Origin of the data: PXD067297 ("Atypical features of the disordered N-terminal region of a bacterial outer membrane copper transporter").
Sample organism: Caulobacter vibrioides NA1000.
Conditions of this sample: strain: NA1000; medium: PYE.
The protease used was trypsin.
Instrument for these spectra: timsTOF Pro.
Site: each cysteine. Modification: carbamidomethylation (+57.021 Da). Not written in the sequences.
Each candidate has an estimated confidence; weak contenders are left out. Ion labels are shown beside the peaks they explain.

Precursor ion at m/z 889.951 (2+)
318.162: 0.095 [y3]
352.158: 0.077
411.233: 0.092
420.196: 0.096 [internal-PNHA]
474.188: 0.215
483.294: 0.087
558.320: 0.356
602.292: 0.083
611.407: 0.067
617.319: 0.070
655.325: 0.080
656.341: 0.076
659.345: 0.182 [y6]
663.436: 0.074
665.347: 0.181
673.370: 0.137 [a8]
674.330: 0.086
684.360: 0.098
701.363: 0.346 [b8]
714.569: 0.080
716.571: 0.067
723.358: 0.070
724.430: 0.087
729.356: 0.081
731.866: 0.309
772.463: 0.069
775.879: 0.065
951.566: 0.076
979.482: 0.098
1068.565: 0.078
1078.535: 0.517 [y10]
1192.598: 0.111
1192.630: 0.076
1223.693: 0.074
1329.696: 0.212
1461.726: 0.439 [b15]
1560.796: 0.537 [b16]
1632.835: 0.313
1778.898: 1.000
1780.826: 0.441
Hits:
1. VGSGGVMLPNHAPLMVAE, probability 60%